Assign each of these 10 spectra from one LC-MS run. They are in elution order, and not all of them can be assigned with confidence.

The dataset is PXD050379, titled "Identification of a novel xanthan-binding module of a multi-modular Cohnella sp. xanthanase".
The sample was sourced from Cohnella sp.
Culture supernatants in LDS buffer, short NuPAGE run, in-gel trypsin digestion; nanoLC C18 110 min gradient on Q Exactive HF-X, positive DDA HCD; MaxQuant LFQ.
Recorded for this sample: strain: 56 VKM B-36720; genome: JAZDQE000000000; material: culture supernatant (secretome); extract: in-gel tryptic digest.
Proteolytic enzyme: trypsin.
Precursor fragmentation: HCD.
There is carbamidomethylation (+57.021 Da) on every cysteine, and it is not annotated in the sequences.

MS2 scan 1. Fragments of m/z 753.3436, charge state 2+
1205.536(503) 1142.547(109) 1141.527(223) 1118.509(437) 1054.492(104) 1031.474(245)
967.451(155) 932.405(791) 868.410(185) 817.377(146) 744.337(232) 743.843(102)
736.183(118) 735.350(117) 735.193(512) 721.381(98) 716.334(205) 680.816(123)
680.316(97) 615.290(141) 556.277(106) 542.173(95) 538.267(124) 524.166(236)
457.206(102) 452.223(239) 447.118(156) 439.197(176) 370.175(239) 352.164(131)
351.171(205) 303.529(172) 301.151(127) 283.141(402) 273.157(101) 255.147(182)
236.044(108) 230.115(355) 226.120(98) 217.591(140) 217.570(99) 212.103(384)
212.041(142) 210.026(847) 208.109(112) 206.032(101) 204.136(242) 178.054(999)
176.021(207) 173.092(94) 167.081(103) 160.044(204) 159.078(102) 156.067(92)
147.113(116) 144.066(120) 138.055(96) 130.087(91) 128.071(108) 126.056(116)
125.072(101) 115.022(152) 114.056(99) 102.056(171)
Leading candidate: not identified

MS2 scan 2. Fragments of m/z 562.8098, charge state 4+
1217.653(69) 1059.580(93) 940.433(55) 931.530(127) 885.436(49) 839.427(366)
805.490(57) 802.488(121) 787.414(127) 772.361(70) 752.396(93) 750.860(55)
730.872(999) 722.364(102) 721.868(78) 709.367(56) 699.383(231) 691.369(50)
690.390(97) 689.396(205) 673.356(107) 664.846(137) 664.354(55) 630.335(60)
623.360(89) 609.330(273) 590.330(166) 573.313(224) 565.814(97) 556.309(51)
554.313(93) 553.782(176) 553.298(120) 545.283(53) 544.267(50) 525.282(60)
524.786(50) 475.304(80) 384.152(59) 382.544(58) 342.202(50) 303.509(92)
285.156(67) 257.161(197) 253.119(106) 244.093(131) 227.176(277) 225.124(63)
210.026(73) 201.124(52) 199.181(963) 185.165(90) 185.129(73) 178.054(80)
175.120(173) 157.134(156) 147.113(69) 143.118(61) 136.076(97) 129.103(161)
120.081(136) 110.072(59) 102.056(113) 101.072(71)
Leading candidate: KVQVEFVSANPTGSLHLGHAR isolated at M+1 [0.85]
Molecular formula: C99H159N31O29 | Protein: Arginine--tRNA ligase (argS, A0ABT6TPU2) | Residues the ladder does not order: K1-V7, S8-A9, T12-L15, H16-A20
Labelled peaks: immonium Q 101.07 | immonium E 102.06 | immonium H 110.07 | immonium F 120.08 | y1 175.12 | y11+++ 382.54 | y10++ 524.79 | y11++ 573.31 | y12++ 630.34 | y6-NH3 673.36 | y6 690.39 | y14++ 709.37 | b16-NH3++ 839.43

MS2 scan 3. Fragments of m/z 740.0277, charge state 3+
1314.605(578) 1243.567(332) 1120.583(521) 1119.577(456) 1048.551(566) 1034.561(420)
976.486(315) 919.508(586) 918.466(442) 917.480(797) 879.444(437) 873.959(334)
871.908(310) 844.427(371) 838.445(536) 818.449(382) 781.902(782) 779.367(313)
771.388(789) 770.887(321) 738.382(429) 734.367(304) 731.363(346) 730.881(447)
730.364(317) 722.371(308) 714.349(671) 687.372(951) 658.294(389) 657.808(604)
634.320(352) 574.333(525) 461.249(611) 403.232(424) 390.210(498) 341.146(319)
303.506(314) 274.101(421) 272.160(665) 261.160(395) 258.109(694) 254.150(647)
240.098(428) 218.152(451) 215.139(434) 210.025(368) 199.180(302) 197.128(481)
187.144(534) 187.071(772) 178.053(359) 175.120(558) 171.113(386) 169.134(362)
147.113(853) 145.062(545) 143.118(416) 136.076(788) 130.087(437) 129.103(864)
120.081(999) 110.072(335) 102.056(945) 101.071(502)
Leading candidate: SGEQQFLIADEDIHMNIEK isolated at M+1 [0.98]
Molecular formula: C95H149N25O34S | Residues the ladder does not order: S1-G2, D10-I13, M15-E18
Labelled peaks: immonium Q 101.07 | immonium E 102.06 | immonium H 110.07 | immonium F 120.08 | y1-H2O 129.10 | y1-NH3 130.09 | b2 145.06 | y1 147.11 | b3 274.10 | y5 634.32 | y11++ 657.81 | y12++ 714.35 | y13++ 770.89 | y6 771.39 | y14++ 844.43 | y10 1243.57 | y11 1314.61

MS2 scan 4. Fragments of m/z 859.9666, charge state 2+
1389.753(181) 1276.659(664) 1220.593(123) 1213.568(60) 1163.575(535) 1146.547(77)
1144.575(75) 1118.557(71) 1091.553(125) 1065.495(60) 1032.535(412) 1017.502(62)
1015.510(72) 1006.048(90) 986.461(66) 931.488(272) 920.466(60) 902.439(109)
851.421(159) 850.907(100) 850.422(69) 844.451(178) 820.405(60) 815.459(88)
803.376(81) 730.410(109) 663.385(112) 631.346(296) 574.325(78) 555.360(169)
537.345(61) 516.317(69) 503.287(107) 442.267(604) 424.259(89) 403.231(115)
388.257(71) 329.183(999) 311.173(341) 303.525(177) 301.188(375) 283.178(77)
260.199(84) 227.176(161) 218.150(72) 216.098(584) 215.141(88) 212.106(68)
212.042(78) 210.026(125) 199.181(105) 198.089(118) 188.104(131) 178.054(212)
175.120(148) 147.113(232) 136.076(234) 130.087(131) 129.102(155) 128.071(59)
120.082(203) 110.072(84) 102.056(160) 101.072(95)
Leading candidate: NTLIIMTSNVGADQIK isolated at M+1 [0.99]
Molecular formula: C73H128N20O25S | Protein: ATP-dependent protease ATP-binding subunit ClpC (clpC, A0ABT6T926) | Residues the ladder does not order: N1-T2
Labelled peaks: immonium Q 101.07 | y1-H2O 129.10 | y1-NH3 130.09 | y1 147.11 | a2 188.10 | b2-H2O 198.09 | int(LI-CO) 199.18 | int(TL) 215.14 | b2 216.10 | int(LI) 227.18 | y2 260.20 | a3 301.19 | b3-H2O 311.17 | b3 329.18 | y3 388.26 | b4-H2O 424.26 | b4 442.27 | y4 503.29 | b5-H2O 537.35 | y5 574.33 | y6 631.35 | y7 730.41 | y8 844.45 | y9 931.49 | y10-NH3 1015.51 | y10 1032.54 | y11-NH3 1146.55 | y11 1163.58 | y12 1276.66 | y13 1389.75

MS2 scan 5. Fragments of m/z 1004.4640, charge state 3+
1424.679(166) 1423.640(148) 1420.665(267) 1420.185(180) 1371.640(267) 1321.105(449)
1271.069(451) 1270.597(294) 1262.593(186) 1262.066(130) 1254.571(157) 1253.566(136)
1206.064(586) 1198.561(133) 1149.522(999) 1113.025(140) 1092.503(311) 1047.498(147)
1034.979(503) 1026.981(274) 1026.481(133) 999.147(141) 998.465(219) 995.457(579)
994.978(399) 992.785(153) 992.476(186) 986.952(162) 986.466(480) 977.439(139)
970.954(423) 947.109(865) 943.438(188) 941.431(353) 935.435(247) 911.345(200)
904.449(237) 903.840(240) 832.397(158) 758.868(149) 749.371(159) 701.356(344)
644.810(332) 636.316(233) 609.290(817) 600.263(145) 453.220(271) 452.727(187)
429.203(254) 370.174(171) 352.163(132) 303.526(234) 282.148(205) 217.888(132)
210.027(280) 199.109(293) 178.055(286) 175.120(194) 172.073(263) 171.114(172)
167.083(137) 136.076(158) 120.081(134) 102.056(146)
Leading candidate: GNPTTELNDQGGYFDLAPTDLGENCRR isolated at M+1 [0.99]
Molecular formula: C125H192N38O47S | Protein: Glutamine synthetase (glnA, A0ABT6TFL8) | Residues the ladder does not order: G1-N2, G11-Y13, P18-D20, L21-R26
Labelled peaks: immonium E 102.06 | immonium F 120.08 | immonium Y 136.08 | int(LG) 171.11 | b2 172.07 | y1 175.12 | int(PT) 199.11 | b4-H2O 352.16 | b4 370.17 | int(PTTE) 429.20 | y7++ 452.73 | b5-H2O 453.22 | b6 600.26 | y10++ 609.29 | y11++ 644.81 | y12++ 701.36 | y13++ 758.87 | y14++ 832.40 | y7 904.45 | y25+++ 947.11 | y17++ 970.95 | parent-NH3+++ 998.47 | y18-NH3++ 1026.48 | y18-NH3++ iso1 1026.98 | y18++ 1034.98 | y19++ 1092.50 | y20++ 1149.52 | y21++ 1206.06 | y22-NH3++ 1262.07 | y22++ 1270.60 | y23++ 1321.11 | y24++ 1371.64

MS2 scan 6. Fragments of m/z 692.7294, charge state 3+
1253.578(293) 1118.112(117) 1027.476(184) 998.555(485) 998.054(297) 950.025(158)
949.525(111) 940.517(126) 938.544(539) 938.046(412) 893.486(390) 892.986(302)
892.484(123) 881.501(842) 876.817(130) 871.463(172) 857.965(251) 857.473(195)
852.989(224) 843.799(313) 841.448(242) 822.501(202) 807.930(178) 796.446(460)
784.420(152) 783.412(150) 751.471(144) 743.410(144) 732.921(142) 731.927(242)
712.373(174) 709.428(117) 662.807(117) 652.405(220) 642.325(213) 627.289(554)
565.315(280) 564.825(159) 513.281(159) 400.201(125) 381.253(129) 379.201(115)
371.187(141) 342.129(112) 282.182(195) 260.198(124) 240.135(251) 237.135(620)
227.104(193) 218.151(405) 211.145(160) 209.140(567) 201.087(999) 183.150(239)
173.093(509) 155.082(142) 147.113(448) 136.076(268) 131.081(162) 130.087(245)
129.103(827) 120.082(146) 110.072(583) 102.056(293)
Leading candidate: AELGIEGRPVIVGPYTYLK isolated at M+1 [0.99]
Molecular formula: C97H155N23O27 | Protein: 5-methyltetrahydropteroyltriglutamate--homocysteine methyltransferase (metE, A0ABT6TE41) | Residues the ladder does not order: A1-E2, G7-I11, P14-Y17
Labelled peaks: immonium E 102.06 | y1-H2O 129.10 | y1-NH3 130.09 | immonium Y 136.08 | y1 147.11 | a2 173.09 | b2 201.09 | y2 260.20 | y13++ 731.93 | y6 784.42 | y14++ 796.45 | y7 841.45 | y15++ 852.99 | y16++ 881.50 | y17++ 938.05 | y17++ iso1 938.54 | y8 940.52

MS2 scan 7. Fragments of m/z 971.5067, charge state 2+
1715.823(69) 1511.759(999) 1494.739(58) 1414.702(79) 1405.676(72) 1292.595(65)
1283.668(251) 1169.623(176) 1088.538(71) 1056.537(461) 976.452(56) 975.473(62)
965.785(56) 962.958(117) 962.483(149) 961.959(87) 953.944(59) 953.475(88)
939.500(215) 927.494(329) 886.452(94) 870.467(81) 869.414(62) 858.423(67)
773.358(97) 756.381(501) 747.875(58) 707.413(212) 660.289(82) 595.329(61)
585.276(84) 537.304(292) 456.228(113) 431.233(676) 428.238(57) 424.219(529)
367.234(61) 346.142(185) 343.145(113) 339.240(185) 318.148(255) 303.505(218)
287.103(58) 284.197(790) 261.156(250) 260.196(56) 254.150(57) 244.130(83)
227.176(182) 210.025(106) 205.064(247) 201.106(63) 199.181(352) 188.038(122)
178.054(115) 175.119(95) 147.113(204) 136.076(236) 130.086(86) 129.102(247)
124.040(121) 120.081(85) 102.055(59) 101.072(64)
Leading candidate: unidentified

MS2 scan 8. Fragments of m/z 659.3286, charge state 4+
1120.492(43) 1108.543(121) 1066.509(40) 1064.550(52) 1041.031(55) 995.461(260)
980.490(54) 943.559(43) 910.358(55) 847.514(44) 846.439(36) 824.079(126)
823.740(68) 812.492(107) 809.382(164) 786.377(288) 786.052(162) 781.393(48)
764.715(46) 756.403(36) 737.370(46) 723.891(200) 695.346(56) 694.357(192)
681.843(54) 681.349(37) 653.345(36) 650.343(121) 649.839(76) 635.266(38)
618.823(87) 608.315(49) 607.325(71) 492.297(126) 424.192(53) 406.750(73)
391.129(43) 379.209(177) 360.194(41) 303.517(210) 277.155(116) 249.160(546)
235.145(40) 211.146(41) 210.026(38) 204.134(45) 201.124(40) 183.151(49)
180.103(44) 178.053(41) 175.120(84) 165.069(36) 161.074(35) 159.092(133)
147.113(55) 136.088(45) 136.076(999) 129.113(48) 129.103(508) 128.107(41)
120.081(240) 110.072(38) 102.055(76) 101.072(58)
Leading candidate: YLM[Oxidation]QDFEKDPIKIWDSDIFGR isolated at M+2 [0.98]
Molecular formula: C121H178N28O36S | Protein: Stage IV sporulation protein A (spoIVA, A0ABT6TF68) | Residues the ladder does not order: D5-K8, P10-I11, F19-G20
Labelled peaks: immonium Q 101.07 | immonium E 102.06 | immonium F 120.08 | immonium R 129.11 | immonium Y 136.08 | immonium W 159.09 | y1 175.12 | int(PI-CO) 183.15 | int(PI) 211.15 | a2 249.16 | b2 277.16 | b3-CH4SO 360.19 | y3 379.21 | int(M[Oxidation]QD) 391.13 | b3 424.19 | y4 492.30 | y5 607.33 | y10++ 618.82 | y6 694.36 | y12++ 723.89 | y13++ 781.39 | y19+++ 786.05 | y7 809.38 | y20+++ 823.74 | y20+++ iso1 824.08 | y8 995.46 | y17++ 1041.03 | y9 1108.54

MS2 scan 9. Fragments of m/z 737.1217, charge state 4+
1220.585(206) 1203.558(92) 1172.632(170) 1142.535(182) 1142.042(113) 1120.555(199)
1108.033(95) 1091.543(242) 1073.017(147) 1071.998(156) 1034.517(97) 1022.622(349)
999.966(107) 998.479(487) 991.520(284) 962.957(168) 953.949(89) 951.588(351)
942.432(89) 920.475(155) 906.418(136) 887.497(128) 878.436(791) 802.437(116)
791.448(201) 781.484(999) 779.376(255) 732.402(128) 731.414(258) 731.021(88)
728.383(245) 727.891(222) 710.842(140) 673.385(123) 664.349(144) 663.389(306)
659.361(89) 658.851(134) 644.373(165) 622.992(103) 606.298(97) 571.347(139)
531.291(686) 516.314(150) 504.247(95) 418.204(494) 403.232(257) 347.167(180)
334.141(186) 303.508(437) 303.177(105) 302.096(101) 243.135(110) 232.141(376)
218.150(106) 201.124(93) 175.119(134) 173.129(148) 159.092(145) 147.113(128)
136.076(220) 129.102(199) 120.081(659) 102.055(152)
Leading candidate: ASALNDGEKVDWSHAETLAFASILADGR isolated at M+1 [0.90]
Molecular formula: C128H198N36O44 | Protein: 2-oxoglutarate dehydrogenase E1 component (odhA, A0ABT6TET2) | Residues the ladder does not order: A1-T17
Labelled peaks: immonium E 102.06 | immonium F 120.08 | immonium W 159.09 | y1 175.12 | y2 232.14 | int(DGE) 302.10 | y3 347.17 | int(LAFA) 403.23 | y4 418.20 | y5 531.29 | y6 644.37 | y7 731.41 | y8 802.44 | b17++ 906.42 | b18-H2O++ 953.95 | b18++ 962.96 | b19++ 998.48 | b20++ 1072.00 | b22-H2O++ 1142.04 | b22-NH3++ 1142.54

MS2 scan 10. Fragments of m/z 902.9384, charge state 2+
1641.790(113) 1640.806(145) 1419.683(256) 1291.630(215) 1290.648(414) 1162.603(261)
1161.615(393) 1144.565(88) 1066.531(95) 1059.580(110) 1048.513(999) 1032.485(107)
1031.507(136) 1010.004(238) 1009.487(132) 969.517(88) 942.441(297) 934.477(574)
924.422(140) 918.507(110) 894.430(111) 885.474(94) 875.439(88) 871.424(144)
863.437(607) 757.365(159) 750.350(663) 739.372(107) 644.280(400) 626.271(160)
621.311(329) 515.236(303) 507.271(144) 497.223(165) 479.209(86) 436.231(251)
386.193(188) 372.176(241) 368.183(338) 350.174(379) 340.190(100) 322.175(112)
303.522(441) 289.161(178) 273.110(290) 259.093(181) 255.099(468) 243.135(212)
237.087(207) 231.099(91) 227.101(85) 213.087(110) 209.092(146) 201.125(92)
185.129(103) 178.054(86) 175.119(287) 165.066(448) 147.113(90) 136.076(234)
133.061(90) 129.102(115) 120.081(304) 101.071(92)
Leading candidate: [Acetyl]-ETLEELNAIENAFNR [0.85]
Molecular formula: C77H121N21O29 | Protein: Coproheme decarboxylase (chdC, A0ABT6TBU5) | Residues the ladder does not order: E1-T2
Labelled peaks: immonium F 120.08 | y1 175.12 | int(AI) 185.13 | int(EE-CO) 231.10 | int(LE) 243.14 | b2-H2O 255.10 | int(EE) 259.09 | b2 273.11 | y2 289.16 | b3-H2O 368.18 | int(LEE) 372.18 | b3 386.19 | y3 436.23 | b4-H2O 497.22 | y4 507.27 | b4 515.24 | y5 621.31 | b5-H2O 626.27 | b5 644.28 | y6 750.35 | b6 757.37 | y7 863.44 | parent-NH3++ 894.43 | b8-H2O 924.42 | y8 934.48 | b8 942.44 | y9-NH3 1031.51 | y9 1048.51 | y10-NH3 1144.57 | y10 1161.62 | y11 1290.65 | y12 1419.68